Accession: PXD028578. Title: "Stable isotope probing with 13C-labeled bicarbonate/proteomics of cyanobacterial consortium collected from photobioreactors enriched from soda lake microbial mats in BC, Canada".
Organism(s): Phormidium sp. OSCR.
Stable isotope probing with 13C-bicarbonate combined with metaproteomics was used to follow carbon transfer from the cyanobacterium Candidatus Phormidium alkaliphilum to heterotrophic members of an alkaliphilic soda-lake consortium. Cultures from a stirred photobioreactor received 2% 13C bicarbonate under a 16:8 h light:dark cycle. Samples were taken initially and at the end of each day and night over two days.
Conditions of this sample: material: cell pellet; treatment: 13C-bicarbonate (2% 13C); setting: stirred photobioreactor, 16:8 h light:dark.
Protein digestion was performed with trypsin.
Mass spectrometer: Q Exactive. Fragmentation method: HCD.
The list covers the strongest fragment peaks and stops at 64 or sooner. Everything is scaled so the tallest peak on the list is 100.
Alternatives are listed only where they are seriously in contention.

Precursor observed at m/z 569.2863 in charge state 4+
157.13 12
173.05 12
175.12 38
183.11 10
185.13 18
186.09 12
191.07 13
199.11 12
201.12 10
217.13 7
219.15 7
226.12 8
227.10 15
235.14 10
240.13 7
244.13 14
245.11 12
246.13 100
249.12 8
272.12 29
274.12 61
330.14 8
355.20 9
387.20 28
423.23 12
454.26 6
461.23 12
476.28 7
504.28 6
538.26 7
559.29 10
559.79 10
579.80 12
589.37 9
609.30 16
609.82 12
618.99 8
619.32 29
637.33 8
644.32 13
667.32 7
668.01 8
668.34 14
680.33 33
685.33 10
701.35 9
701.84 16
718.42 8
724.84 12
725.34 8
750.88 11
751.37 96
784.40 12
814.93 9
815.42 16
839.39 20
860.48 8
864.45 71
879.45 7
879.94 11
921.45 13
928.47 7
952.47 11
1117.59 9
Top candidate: DGVFPEKVN(deam)EGRPMVNTIDR - good
Mods: deamidation on N9; Share of listed intensity explained: 31%; Neutral mass: 2273.116 Da; Order not fixed by the main ion series: D1-G2, G11-N16, T17-D19
Peak annotations:
173.05,b2+
175.12,y1+
244.13,a3+
272.12,b3+
355.20,int. PEK
454.26,int. PEKV
504.28,y4+
579.80,y10++
619.32,y16+++
644.32,y11++
668.34,y17+++
701.84,y12++
751.37,y13++
815.42,y14++
879.94,y15++
928.47,y16++